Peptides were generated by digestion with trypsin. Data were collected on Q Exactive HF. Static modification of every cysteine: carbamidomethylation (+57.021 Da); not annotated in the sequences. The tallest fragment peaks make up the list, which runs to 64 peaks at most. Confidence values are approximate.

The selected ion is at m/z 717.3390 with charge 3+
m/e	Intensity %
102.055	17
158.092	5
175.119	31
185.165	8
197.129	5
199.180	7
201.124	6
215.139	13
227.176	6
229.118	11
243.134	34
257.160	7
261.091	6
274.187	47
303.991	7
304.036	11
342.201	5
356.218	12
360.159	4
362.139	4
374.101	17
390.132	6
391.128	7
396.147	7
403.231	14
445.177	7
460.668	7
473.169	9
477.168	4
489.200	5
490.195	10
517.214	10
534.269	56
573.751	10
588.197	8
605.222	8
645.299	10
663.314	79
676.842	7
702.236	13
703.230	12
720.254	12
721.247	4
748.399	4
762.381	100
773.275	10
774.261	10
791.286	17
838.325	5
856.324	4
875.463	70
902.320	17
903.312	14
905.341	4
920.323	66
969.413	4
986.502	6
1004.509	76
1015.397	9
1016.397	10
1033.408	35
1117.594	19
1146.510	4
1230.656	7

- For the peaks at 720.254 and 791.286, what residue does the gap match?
  The separation is 71.032, consistent with alanine (A) at residue mass 71.037.

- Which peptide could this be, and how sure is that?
  QDM[Oxidation]VDDAELLELVEMEVR (confidence 0.99)

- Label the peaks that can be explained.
  175.119 (y1+), 274.187 (y2+), 403.231 (y3+), 534.269 (y4+), 663.314 (y5+), 762.381 (y6+), 875.463 (y7+), 1004.509 (y8+), 1117.594 (y9+), 391.128 (b3+), 490.195 (b4+), 605.222 (b5+), 720.254 (b6+), 791.286 (b7+), 920.323 (b8+), 1033.408 (b9+), 1146.510 (b10+), 158.092 (y1-NH3+), 257.160 (y2-NH3+), 645.299 (y5-H2O+), 986.502 (y8-H2O+), 374.101 (b3-NH3+), 473.169 (b4-NH3+), 588.197 (b5-NH3+), 702.236 (b6-H2O+), 703.230 (b6-NH3+), 773.275 (b7-H2O+), 774.261 (b7-NH3+), 902.320 (b8-H2O+), 903.312 (b8-NH3+), 969.413 (b9-CH4SO+), 1015.397 (b9-H2O+), 1016.397 (b9-NH3+), 199.180 (LL-CO internal), 201.124 (VE-CO internal), 215.139 (EL-CO internal), 227.176 (LL internal), 229.118 (VE internal), 243.134 (EL internal), 261.091 (EM internal), 342.201 (ELV internal), 356.218 (ELL internal), 360.159 (VEM internal), 362.139 (DM[Oxidation]V internal), 390.132 (EME internal), 477.168 (DM[Oxidation]VD internal), 489.200 (VEME internal), 102.055 (Imm-E)

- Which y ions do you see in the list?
  y1, y2, y3, y4, y5, y6, y7, y8 and y9.

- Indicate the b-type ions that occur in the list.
  b3, b4, b5, b6, b7, b8, b9 and b10.

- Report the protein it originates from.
  Elongation factor Tu (tuf, A0AAI8QHM7), residues 138 to 155.